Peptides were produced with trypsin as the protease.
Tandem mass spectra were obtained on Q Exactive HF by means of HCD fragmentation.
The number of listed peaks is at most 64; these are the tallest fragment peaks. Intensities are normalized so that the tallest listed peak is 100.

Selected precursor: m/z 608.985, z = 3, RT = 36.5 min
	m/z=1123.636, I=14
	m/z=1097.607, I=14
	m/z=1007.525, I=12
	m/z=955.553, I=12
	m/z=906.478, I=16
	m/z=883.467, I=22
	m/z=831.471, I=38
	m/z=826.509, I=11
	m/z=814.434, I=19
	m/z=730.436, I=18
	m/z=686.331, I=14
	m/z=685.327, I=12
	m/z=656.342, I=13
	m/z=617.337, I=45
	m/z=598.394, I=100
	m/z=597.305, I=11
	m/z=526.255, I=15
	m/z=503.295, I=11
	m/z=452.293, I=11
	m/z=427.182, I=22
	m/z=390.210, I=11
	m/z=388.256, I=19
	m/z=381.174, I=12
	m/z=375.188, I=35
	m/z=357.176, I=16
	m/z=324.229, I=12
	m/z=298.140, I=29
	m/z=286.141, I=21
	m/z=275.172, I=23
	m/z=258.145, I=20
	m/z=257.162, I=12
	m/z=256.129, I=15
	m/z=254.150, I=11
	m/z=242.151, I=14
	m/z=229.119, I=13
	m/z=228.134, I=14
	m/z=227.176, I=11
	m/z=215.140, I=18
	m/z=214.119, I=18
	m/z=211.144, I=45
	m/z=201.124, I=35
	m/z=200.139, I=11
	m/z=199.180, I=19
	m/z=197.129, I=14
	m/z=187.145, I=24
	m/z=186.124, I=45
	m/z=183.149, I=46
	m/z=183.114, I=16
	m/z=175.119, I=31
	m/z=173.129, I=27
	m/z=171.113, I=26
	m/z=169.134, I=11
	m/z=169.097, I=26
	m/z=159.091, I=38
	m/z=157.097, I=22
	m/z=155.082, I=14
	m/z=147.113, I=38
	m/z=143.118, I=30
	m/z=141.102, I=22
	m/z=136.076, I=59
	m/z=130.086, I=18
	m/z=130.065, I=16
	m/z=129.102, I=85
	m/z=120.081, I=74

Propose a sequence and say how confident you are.
GDLGVEMPAEEVPLIQK
Assignment confidence: very strong

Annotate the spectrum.
129.102 y1-H2O
130.086 y1-NH3
147.113 y1
257.162 y2-H2O
258.145 a3
275.172 y2
286.141 b3
388.256 y3
598.394 y5
826.509 y7
955.553 y8
1123.636 y10

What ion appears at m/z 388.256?
For m/z 388.256, the assignment is y3: the last 3 residues (IQK), charge 1+.

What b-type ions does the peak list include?
b3.

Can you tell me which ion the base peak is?
m/z 598.394: y5, the last 5 residues (PLIQK), charge 1+.

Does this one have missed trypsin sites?
Count: 0.